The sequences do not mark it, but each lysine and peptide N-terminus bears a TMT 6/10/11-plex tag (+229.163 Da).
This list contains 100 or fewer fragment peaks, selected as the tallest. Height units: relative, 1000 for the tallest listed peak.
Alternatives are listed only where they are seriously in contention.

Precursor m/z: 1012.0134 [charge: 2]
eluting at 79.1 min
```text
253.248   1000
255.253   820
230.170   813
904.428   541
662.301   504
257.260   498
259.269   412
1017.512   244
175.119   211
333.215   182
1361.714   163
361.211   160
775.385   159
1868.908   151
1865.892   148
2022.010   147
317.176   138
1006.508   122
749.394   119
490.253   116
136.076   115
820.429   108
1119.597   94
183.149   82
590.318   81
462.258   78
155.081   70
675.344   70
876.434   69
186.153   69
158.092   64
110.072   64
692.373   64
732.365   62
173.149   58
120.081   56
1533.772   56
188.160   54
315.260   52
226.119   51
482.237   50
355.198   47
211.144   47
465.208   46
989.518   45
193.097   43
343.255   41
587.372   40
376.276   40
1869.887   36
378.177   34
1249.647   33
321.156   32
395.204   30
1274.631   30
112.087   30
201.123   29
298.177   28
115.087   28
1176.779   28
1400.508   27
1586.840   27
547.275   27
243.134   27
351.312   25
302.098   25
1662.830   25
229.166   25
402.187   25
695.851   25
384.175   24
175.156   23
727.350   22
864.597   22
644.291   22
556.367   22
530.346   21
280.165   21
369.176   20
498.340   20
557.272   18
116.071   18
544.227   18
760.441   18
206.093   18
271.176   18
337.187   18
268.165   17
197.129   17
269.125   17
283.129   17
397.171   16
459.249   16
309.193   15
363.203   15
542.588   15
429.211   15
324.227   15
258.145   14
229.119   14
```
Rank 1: MEGDLEIWAGPLSGYR (0.99)
Modified residues: only the fixed ones
Error: +1.9 ppm
Stretches of unproven order: P11-L12, G14-Y15
Explained peaks: whole tag 230.170 | b6 904.428 | b4 662.301 | b7 1017.512 | y1 175.119 | a1 333.215 | y12 1361.714 | b1 361.211 | b5 775.385 | y9 1006.508 | y7 749.394 | b2 490.253 | Y immonium 136.076 | y8 820.429 | y10 1119.597 | a2 462.258 | y6-NH3 675.344 | a6 876.434 | y1-NH3 158.092 | y6 692.373 | y7-NH3 732.365 | y14 1533.772 | internal AGP 226.119 | y4 482.237 | internal GPLS 355.198 | y4-NH3 465.208 | a7 989.518 | y3-NH3 378.177 | y2-NH3 321.156 | y3 395.204 | b9 1274.631 | R-NH3 immonium 112.087 | internal PLS 298.177 | b3 547.275 | internal EGD 302.098 | b4-H2O 644.291 | internal PLS-H2O 280.165 | internal GPL 268.165 | internal EIW 429.211 | internal LSG 258.145

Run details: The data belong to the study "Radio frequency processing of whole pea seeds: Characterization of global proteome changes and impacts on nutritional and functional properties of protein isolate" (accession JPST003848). The sample under study is from Lathyrus oleraceus subsp. oleraceus. Sample conditions: material: seed protein isolate. The proteins were cleaved with trypsin. Tandem mass spectra were obtained on Q Exactive.